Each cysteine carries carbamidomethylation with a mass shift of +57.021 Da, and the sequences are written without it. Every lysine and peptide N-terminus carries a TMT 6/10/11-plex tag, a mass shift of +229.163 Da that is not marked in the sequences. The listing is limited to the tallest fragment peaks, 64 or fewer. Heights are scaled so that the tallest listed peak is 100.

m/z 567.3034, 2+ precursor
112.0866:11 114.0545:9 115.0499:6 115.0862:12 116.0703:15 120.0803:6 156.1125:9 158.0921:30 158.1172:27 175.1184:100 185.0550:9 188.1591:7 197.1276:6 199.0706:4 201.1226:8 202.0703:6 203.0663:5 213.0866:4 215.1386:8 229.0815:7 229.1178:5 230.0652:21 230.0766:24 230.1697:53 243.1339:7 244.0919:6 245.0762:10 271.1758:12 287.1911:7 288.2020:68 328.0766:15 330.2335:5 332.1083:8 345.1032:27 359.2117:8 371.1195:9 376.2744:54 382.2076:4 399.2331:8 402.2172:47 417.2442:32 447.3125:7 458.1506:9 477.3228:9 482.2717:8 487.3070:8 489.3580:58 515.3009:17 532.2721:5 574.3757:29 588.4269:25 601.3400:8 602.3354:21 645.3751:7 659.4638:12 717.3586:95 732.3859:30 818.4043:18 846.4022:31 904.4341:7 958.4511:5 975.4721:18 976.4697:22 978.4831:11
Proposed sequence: GDLSDELR - 99%
Elemental formula: C44[13C]4H81N12[15N]O18; Calculated mass: 1132.5927 Da; Intensity explained: 56%; From protein: Splicing factor 3B subunit 2 (SF3B2, Q13435); Location: 607-614; Taxon: Homo sapiens; Order taken from the database: none
Peak assignments:
112.0866  imm. R-NH3
158.0921  y1-NH3+
175.1184  y1+
185.0550  internal SD-H2O
201.1226  internal LS
203.0663  internal SD
215.1386  internal EL-CO
229.1178  internal DL
230.1697  cleaved tag
243.1339  internal EL
245.0762  internal DE
271.1758  y2-NH3+
287.1911  b1+
288.2020  y2+
332.1083  internal SDE
399.2331  y3-H2O+
402.2172  b2+
417.2442  y3+
487.3070  a3+
515.3009  b3+
532.2721  y4+
602.3354  b4+
717.3586  b5+
732.3859  y6+
818.4043  a6+
846.4022  b6+

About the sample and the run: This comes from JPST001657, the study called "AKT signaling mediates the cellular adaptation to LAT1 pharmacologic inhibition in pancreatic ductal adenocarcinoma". Organism of origin: Homo sapiens. Sample conditions: strain: MIA PaCa-2; material: cells. Proteins were proteolysed with trypsin. MS used: Q Exactive.